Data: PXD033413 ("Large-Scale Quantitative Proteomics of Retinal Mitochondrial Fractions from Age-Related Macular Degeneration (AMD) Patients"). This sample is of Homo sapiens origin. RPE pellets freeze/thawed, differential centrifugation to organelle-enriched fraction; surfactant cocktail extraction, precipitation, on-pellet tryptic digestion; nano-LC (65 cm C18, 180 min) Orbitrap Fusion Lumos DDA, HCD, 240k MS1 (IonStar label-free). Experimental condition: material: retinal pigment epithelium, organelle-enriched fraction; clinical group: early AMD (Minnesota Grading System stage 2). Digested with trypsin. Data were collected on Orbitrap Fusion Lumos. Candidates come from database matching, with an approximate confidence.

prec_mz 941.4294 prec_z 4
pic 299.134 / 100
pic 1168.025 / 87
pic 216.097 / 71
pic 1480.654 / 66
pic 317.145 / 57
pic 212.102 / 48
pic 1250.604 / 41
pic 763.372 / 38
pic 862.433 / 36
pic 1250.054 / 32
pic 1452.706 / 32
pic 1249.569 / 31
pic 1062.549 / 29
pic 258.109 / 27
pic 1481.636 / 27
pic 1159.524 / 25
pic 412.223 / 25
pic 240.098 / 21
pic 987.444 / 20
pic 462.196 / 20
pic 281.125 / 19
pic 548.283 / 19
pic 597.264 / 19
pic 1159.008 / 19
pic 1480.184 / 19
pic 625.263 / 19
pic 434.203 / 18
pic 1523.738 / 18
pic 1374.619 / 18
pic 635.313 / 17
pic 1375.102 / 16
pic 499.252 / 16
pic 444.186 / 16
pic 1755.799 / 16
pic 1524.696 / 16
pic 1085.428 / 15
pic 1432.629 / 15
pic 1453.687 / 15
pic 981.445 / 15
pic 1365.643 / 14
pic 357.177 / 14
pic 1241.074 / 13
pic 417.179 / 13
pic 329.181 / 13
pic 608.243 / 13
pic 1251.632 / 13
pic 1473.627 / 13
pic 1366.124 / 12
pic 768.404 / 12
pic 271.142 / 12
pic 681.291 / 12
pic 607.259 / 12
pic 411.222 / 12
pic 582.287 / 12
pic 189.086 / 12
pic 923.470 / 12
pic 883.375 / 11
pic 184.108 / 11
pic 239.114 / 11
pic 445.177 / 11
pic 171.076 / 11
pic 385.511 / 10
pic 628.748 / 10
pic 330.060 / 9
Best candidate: TNTLSTSVPNSYYPDETHTMASDTSSLVQSHTYK (strong, 90%)
Molecular formula: C160H244N42O61S; Precursor mass error: -3.1 ppm; Intensity explained: 58%; Backbone bonds with an ion: 16 of 33
Matched peaks: 411.222 y3; 548.283 y4; 635.313 y5; 763.372 y6; 862.433 y7; 1062.549 y9; 1365.643 y12; 1452.706 y13; 1523.738 y14; 1755.799 y16; 1168.025 y21 2+; 1249.569 y22 2+; 1374.619 y24 2+; 1480.184 y26 2+; 216.097 b2; 317.145 b3; 1159.008 y21-H2O 2+; 1159.524 y21-NH3 2+; 299.134 b3-H2O; 412.223 b4-H2O; 499.252 b5-H2O; 171.076 int(ST-H2O); 184.108 int(PN-CO); 189.086 int(ST); 212.102 int(PN); 239.114 int(TH); 329.181 int(NTL); 462.196 int(PNSY); 625.263 int(PNSYY)